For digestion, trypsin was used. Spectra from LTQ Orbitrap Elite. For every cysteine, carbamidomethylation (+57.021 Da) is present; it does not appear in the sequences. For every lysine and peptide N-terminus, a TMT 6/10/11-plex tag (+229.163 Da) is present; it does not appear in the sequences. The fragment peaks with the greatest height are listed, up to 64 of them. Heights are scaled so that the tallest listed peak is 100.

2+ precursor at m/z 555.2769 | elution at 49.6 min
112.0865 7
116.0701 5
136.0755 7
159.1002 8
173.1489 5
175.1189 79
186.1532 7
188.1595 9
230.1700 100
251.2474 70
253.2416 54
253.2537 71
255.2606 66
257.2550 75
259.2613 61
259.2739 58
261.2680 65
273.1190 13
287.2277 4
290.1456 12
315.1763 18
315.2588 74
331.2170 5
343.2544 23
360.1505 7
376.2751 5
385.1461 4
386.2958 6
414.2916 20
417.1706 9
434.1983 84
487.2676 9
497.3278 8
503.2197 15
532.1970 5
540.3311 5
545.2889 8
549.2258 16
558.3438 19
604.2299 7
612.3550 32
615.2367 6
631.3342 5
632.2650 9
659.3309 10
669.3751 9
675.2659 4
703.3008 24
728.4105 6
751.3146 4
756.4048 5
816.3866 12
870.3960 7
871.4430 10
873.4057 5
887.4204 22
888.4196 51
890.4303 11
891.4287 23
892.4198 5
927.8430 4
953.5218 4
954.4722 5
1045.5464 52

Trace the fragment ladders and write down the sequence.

A neutral mass of 1108.539 Da follows from the precursor at m/z 555.2769 with charge 2+.

y series, read from the C-terminus, beginning at water plus a proton (19.018):
y1 175.1189: +156.1011 = R
y2 290.1456: +115.0267 = D
y4 434.1983: +144.0527 = tentatively G + S, order unknown
y5 549.2258: +115.0275 = D
Beyond the last y ion, up to the whole peptide (MH+): 560.32 = an unresolved gap

Series: b; read from: N-terminus; start: a proton (1.007):
b1 343.2544: +342.2471 = L/I with the terminal +229.16
b2 414.2916: +71.0372 = A

From b 414.2916, y 549.2258 and the neutral mass: 147.04 = M(+15.99)

Partial sequence: LAM[Oxidation]D{144.0527}DR. Each L may be isoleucine.

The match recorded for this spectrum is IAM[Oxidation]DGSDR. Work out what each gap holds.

144.0527 Da is GS, whose residues add up to 144.053.
Its calculated mass is 1108.539 Da, and the precursor gives 1108.539.

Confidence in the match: almost certain
Matched peaks:
Imm-R-NH3	112.0865
y1	175.1189
intact tag	230.1700
y2-NH3	273.1190
y2	290.1456
a1	315.2588
b1	343.2544
y3-NH3	360.1505
a2	386.2958
b2	414.2916
y4-NH3	417.1706
y4	434.1983
b3-CH4SO	497.3278
y5-NH3	532.1970
y5	549.2258
b4-CH4SO	612.3550
y6-CH4SO	632.2650
b5-CH4SO	669.3751
y7-CH4SO	703.3008
b6-CH4SO	756.4048